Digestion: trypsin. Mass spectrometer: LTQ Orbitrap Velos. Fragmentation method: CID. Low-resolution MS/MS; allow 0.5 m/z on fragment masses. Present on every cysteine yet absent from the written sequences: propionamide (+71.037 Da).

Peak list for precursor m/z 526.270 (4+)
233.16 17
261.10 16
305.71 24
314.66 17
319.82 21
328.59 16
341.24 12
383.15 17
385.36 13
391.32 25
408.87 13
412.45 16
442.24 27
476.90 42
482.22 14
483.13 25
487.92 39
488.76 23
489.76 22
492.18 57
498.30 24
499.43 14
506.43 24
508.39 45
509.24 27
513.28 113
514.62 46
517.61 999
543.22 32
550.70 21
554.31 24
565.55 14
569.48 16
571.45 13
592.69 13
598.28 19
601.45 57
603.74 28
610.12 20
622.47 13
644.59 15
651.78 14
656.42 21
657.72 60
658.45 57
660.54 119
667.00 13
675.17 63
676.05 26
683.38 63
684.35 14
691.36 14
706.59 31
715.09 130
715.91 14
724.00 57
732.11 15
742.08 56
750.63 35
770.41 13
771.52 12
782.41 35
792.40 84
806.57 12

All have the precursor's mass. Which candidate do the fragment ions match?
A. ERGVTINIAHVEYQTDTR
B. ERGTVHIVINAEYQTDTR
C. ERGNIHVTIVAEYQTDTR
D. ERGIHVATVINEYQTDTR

Answer: A
How many b and y ions does each candidate match? 19 for A, 8 for B, 10 for C and 9 for D.

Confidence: very strong
Ion assignments: 492.18 = y4+, 543.22 = b5+, 656.42 = b6+, 660.54 = b12++, 715.09 = y12-H2O++, 724.00 = y12++